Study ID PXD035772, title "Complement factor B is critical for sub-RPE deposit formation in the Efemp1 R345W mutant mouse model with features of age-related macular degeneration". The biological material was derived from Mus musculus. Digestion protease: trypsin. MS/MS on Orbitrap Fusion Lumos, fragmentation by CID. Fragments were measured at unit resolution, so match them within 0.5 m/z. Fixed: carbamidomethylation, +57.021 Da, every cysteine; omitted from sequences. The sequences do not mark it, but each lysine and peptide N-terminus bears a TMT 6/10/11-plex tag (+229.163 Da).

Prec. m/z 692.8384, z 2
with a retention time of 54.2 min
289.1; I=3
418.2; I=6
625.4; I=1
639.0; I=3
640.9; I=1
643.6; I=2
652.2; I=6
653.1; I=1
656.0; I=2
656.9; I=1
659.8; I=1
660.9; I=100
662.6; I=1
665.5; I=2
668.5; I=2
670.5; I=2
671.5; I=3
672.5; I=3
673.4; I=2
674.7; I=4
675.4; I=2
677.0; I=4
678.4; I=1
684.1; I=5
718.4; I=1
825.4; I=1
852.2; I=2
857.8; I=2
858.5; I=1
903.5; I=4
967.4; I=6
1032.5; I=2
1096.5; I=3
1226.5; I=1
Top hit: NM[Oxidation]TFIDENR 0.90
Modified residues: oxidation on M2
Theoretical neutral mass: 1383.6656 Da
Error: -2.4 ppm
Backbone bonds with an ion: 2 of 8
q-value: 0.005
Protein match: Translation factor Guf1, mitochondrial (Guf1, Q8C3X4)
Position in protein: 483-491
Neutral mass: 1383.662 Da
Order not fixed by the main ion series: N1-D6, N8-R9
Peak annotations:
289.1; I=3 y2
418.2; I=6 y3
625.4; I=1 ?
639.0; I=3 ?
640.9; I=1 ?
643.6; I=2 ?
652.2; I=6 ?
653.1; I=1 ?
656.0; I=2 ?
656.9; I=1 ?
659.8; I=1 ?
660.9; I=100 ?
662.6; I=1 ?
665.5; I=2 ?
668.5; I=2 ?
670.5; I=2 ?
671.5; I=3 ?
672.5; I=3 ?
673.4; I=2 ?
674.7; I=4 ?
675.4; I=2 ?
677.0; I=4 ?
678.4; I=1 ?
684.1; I=5 ?
718.4; I=1 ?
825.4; I=1 ?
852.2; I=2 ?
857.8; I=2 ?
858.5; I=1 ?
903.5; I=4 ?
967.4; I=6 b6
1032.5; I=2 ?
1096.5; I=3 b7
1226.5; I=1 ?